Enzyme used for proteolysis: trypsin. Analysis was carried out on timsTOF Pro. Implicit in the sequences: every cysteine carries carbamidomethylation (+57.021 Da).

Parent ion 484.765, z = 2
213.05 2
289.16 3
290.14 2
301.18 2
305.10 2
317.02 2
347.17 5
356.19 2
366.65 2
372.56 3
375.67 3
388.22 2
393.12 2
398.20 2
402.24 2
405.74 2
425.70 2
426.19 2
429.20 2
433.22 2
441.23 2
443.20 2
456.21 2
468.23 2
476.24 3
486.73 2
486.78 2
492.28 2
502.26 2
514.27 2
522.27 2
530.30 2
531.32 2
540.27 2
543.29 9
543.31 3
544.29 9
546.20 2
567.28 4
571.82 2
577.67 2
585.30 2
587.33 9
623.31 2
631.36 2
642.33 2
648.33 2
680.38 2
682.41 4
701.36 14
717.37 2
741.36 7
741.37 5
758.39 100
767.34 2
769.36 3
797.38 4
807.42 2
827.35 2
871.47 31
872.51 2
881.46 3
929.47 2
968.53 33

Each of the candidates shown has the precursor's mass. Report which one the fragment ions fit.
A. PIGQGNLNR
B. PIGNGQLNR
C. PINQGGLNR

Choice B, PIGNGQLNR. The number of matched b and y ions is 7 for A, 9 for B and 6 for C.

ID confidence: 99%
Fragment ions:
| m/z | ion |
|---|---|
| 289.16 | y(2) |
| 402.24 | y(3) |
| 530.30 | y(4) |
| 567.28 | b(6) |
| 587.33 | y(5) |
| 680.38 | b(7) |
| 701.36 | y(6) |
| 741.36 | y(7)-NH3 |
| 758.39 | y(7) |
| 871.47 | y(8) |
| 968.53 | precursor |